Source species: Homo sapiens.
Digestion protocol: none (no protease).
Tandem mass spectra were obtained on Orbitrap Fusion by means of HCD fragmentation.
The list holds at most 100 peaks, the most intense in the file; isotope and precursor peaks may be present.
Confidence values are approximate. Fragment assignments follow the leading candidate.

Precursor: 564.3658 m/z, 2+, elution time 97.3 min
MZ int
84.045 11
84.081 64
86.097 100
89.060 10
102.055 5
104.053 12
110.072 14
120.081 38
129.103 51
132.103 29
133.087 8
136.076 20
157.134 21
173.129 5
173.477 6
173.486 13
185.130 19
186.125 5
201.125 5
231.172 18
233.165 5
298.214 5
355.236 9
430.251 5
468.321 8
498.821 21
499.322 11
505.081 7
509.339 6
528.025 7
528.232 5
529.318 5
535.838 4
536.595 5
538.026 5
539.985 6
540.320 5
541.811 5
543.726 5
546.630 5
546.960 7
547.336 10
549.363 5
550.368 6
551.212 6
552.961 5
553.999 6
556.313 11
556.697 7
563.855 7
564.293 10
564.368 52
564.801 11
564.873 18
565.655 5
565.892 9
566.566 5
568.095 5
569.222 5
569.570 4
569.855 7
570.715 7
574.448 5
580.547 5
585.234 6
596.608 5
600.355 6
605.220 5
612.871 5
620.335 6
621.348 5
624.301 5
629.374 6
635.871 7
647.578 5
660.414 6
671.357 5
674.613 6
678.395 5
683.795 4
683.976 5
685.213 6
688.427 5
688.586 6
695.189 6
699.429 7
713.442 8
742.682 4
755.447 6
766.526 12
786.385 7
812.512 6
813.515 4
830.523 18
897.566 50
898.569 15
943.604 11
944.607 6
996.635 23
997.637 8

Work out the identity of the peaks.
132.103 y1 +L, 231.172 y2 +V, 660.414 y6, 830.523 y8 +GI, 943.604 y9 +I, 185.130 b2 +AL, 298.214 b3 +I, 355.236 b4 +G, 468.321 b5 +I, 766.526 b8 +KGL, 897.566 b9 +M, 996.635 b10 +V, 498.821 b10(2+), 157.134 a2, 564.368 precursor(2+), 430.251 int KGLM, 84.081 immonium K-17, 86.097 immonium L/I, 104.053 immonium M, 499.322 b10(2+) M+1, 564.873 precursor(2+) M+1, 898.569 b9 M+1, 944.607 y9 M+1, 997.637 b10 M+1

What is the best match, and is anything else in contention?
ALIGIKGLMVL
Est. probability: 0.99
Next best: none in contention

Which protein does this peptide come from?
Nuclear pore complex protein Nup88 (NUP88, Q99567), residues 124 to 134.